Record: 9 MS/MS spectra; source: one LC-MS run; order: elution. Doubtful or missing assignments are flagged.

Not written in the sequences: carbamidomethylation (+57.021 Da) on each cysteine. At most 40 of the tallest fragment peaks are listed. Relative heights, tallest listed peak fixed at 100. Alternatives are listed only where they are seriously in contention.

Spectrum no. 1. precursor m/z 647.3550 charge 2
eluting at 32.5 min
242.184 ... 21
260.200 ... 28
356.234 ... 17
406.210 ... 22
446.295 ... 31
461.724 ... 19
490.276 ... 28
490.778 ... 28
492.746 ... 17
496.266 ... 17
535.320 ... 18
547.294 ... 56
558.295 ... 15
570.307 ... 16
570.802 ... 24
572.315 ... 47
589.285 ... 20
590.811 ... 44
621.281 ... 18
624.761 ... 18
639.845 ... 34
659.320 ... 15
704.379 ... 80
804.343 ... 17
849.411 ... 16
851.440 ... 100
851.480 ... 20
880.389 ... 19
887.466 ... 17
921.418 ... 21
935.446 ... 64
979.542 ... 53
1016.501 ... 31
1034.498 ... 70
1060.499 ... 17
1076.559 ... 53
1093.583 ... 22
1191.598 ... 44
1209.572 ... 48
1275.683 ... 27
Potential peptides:
#1 LSNKFEESVIK, confident, 99%
Fragment annotation:
- y2 +IK, 260.200
- y4 +SV, 446.295
- y6 +EE, 704.379
- y7 +F, 851.440
- y8 +K, 979.542
- y8^2+, 490.276
- y9 +N, 1093.583
- y9^2+, 547.294
- y10^2+ +S, 590.811
- b8, 935.446
- b9 +V, 1034.498
- y2-H2O, 242.184
- y9-NH3, 1076.559
- b5-H2O, 572.315
- b9-H2O, 1016.501
- y8^2+ isotope, 490.778

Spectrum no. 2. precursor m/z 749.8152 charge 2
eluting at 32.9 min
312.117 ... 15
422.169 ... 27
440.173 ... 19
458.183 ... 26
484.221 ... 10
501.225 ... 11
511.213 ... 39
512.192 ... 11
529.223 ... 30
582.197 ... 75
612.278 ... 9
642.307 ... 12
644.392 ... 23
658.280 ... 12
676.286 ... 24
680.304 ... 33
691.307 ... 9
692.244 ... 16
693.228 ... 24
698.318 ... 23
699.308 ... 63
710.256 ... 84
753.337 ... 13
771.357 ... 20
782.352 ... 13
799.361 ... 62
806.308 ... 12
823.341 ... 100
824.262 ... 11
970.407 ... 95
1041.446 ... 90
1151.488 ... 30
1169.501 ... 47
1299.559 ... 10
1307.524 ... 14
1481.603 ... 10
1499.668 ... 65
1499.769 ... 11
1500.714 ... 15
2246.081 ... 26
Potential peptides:
#1 EAEQAFLQCCDK, confident, 99%
Fragment annotation:
- y3 +CDK, 422.169
- y4 +C, 582.197
- y5 +Q, 710.256
- y6 +L, 823.341
- y7 +F, 970.407
- y8 +A, 1041.446
- y9 +Q, 1169.501
- b4, 458.183
- b5 +A, 529.223
- b6 +F, 676.286
- y5-H2O, 692.244
- y5-NH3, 693.228
- y6-NH3, 806.308
- y9-H2O, 1151.488
- b3-H2O, 312.117
- b4-H2O, 440.173
- b5-H2O, 511.213
- b5-NH3, 512.192
- b6-H2O, 658.280
- b7-H2O, 771.357
- a5, 501.225

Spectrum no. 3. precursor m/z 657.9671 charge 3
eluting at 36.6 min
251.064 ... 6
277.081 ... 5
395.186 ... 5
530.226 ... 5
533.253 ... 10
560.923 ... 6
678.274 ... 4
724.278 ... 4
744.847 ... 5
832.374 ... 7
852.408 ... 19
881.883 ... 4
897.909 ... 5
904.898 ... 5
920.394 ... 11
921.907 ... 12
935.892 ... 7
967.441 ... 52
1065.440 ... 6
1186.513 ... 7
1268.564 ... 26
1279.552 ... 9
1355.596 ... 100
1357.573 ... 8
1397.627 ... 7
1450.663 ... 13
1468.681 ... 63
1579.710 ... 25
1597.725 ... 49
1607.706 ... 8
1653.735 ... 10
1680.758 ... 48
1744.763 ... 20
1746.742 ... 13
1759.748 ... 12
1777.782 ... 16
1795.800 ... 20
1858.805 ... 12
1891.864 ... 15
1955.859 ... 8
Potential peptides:
#1 LNM[+15.9949]ELSSVDDRYPTCR, confident, 99%
Fragment annotation:
- y4, 533.253
- y6 +RY, 852.408
- y7 +D, 967.441
- y10 +SVD, 1268.564
- y11 +S, 1355.596
- y12 +L, 1468.681
- y13 +E, 1597.725
- y14 +M[+15.9949], 1744.763
- y15 +N, 1858.805
- y8-NH3, 1065.440
- y12-H2O, 1450.663
- y13-H2O, 1579.710
- y14-CH4SO, 1680.758

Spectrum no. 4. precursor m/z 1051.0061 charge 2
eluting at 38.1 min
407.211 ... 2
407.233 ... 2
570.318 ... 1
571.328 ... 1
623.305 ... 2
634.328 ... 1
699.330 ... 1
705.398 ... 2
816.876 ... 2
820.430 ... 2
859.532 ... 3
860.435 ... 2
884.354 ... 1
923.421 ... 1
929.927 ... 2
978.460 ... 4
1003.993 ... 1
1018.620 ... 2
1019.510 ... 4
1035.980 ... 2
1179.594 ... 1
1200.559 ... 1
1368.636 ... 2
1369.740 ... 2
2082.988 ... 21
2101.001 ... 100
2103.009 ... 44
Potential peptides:
#1 NKEVVYSCVVYHESM[+15.9949]IK, probable, 90%
Fragment annotation:
- y3 +M[+15.9949]IK, 407.233
- y5 +ES, 623.305
- y7 +YH, 923.421
- y11, 1368.636
- y15^2+, 929.927
- b5, 570.318
- b7 +YS, 820.430
- parent, 2101.001

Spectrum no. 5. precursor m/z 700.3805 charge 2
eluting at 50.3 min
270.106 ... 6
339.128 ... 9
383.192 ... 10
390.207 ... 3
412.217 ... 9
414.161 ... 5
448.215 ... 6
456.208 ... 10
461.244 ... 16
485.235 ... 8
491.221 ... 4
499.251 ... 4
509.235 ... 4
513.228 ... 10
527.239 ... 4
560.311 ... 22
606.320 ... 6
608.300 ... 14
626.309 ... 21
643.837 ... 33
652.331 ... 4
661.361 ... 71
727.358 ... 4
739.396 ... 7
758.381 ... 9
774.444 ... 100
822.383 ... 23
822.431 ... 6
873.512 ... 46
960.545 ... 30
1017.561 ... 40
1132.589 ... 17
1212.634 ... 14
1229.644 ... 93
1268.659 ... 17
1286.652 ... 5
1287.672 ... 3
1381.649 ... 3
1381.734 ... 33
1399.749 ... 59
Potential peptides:
#1 IGPDGSVLTVANTR, confident, 99%
Fragment annotation:
- y3 +NTR, 390.207
- y4 +A, 461.244
- y5 +V, 560.311
- y6 +T, 661.361
- y7 +L, 774.444
- y8 +V, 873.512
- y9 +S, 960.545
- y10 +G, 1017.561
- y11 +D, 1132.589
- y12 +P, 1229.644
- y13 +G, 1286.652
- y13^2+, 643.837
- b4, 383.192
- b6 +GS, 527.239
- b7 +V, 626.309
- b8 +L, 739.396
- y12-H2O^2+, 606.320
- y13-H2O, 1268.659
- b6-H2O, 509.235
- b7-H2O, 608.300
- b9-H2O, 822.431
- a6, 499.251
- parent, 1399.749
- int. GPD, 270.106
- int. PDGSV, 456.208

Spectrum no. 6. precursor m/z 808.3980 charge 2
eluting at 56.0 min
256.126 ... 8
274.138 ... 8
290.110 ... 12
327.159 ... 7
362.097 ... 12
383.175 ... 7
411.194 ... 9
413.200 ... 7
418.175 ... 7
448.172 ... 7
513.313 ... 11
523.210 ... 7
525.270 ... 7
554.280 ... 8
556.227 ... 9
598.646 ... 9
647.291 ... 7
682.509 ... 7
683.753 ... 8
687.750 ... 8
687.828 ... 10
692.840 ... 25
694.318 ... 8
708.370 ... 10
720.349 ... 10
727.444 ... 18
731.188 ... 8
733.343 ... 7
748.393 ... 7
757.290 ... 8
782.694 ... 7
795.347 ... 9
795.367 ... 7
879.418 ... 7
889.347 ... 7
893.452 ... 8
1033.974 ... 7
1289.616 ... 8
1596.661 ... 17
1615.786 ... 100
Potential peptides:
#1 SPAACCELTLQPLR, probable, 90%
Fragment annotation:
- y4, 513.313
- y6 +TL, 727.444
- y10, 1289.616
- b3 +SPA, 256.126
- b4 +A, 327.159
- b8, 889.347
- parent, 1615.786

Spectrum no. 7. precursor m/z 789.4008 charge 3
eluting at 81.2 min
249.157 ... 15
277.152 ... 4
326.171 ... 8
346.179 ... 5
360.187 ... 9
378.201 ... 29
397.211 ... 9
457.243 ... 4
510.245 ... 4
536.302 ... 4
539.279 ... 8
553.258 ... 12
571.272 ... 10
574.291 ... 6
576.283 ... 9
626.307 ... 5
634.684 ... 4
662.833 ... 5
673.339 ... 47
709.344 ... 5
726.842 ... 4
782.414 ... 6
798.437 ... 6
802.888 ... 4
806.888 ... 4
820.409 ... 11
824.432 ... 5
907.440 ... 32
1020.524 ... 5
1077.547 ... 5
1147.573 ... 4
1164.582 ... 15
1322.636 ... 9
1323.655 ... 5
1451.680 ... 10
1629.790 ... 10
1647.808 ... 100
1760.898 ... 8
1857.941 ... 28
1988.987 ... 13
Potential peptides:
#1 YLTMPIPVEASSGLSFPTHYR, confident, 99%
Fragment annotation:
- y4, 576.283
- y5 +P, 673.339
- y6 +F, 820.409
- y7 +S, 907.440
- y8 +L, 1020.524
- y9 +G, 1077.547
- y9^2+, 539.279
- y10 +S, 1164.582
- y11^2+ +S, 626.307
- y12 +A, 1322.636
- y13 +E, 1451.680
- y15 +PV, 1647.808
- y16 +I, 1760.898
- y17 +P, 1857.941
- y18 +M, 1988.987
- b2 +YL, 277.152
- b3 +T, 378.201
- y15-H2O, 1629.790
- b3-H2O, 360.187
- a2, 249.157
- int. PVE, 326.171
- int. LTM, 346.179
- int. PVEASS, 571.272

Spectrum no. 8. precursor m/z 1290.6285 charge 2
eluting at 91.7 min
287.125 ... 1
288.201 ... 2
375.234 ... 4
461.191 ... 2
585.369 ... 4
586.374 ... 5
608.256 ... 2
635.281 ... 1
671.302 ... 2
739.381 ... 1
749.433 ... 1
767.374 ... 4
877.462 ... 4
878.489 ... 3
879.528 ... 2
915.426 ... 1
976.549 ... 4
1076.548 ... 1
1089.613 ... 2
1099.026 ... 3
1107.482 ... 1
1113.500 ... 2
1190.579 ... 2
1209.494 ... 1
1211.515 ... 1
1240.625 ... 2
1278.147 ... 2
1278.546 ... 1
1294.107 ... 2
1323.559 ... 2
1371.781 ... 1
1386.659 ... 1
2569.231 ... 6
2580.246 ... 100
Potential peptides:
#1 TTYFGTIMM[+15.9949]M[+15.9949]NPALVEYPISLR, likely, 80%
#2 TTYFGTIM[+15.9949]MM[+15.9949]NPALVEYPISLR, unlikely, 5%
#3 something else, unlikely, 15%
Positional isomers that this scan does not fully resolve.
Fragment annotation (first sequence):
- y2 +LR, 288.201
- y3 +S, 375.234
- y5 +PI, 585.369
- y7 +EY, 877.462
- y8 +V, 976.549
- y9 +L, 1089.613
- y12 +NPA, 1371.781
- b6, 671.302
- b8 +IM, 915.426
- b10 +M[+15.9949]M[+15.9949], 1209.494
- b11 +N, 1323.559
- y19-H2O^2+, 1099.026
- parent, 2580.246

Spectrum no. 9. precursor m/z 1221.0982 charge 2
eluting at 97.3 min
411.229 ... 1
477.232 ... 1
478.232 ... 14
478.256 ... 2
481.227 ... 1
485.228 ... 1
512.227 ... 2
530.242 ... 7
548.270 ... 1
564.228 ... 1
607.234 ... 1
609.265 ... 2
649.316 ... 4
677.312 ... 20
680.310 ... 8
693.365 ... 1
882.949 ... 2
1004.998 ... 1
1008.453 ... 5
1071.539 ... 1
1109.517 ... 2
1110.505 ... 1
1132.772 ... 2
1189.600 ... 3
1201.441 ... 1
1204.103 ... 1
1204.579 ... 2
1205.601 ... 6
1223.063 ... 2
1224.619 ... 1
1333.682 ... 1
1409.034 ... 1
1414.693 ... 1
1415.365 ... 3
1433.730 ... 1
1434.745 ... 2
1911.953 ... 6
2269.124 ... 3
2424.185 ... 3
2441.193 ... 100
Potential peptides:
#1 TAELDFPSFTIPLTDLAMPSM[+15.9949]K, probable, 90%
Fragment annotation:
- y4, 478.232
- y5 +M, 609.265
- y6 +A, 680.310
- y13, 1433.730
- y16^2+ +PSF, 882.949
- y17 +F, 1911.953
- y20 +ELD, 2269.124
- b5, 530.242
- b6 +F, 677.312
- b9 +PSF, 1008.453
- b10 +T, 1109.517
- y18-H2O^2+, 1004.998
- b5-H2O, 512.227
- b11-H2O, 1204.579
- a6, 649.316
- parent, 2441.193
- y13 isotope, 1434.745

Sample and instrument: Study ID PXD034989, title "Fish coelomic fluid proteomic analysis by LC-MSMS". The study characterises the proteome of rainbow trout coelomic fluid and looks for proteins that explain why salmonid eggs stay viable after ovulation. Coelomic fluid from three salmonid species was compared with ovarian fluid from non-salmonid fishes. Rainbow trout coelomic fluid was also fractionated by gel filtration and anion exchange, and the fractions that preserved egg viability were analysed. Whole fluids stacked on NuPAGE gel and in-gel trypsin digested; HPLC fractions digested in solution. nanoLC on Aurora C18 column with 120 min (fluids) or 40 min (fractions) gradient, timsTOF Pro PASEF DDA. The digest was prepared with trypsin. Tandem mass spectra were obtained on timsTOF Pro.